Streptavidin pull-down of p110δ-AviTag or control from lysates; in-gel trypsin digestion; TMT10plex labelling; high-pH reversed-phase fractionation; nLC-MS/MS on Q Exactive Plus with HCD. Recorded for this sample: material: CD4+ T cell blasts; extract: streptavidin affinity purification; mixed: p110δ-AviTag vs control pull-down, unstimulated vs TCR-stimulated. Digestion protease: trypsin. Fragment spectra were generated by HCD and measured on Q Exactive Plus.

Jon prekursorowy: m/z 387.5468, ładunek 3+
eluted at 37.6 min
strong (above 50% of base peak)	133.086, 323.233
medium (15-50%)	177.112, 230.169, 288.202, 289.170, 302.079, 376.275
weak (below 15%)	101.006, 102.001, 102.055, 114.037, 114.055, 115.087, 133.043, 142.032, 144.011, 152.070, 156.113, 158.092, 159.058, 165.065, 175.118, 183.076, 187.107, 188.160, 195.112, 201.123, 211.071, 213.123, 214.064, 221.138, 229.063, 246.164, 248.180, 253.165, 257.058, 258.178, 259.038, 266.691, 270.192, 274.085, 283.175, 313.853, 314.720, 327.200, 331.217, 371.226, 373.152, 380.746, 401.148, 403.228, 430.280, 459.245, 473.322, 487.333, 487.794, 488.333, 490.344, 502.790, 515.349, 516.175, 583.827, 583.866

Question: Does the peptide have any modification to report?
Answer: Yes, the peptide has acetylation on the N-terminus, oxidation on M1 and a TMT 6/10/11-plex tag on K7.

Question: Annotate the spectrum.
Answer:
- 376.275: y1
- 266.691: y2^2
- 323.233: y3^2
- 380.746: y4^2
- 401.148: b3
- 516.175: b4
- 515.349: y2-NH3
- 258.178: y2-NH3^2
- 314.720: y3-NH3^2
- 373.152: a3
- 230.169: intact tag

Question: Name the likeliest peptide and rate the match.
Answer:
  [+42.0106]-M[+15.9949]NPDLRK[+229.1629] (90%)

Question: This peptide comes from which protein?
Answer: Peroxisomal acyl-coenzyme A oxidase 1 (Acox1, Q9R0H0), residues 1 to 7 (shared; other genes: 1).

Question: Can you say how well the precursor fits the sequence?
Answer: Referenced to the computed m/z of 387.5480, the error is -3.2 ppm.

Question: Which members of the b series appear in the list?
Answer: b3 and b4.

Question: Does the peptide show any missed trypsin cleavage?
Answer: 1 missed, following R6.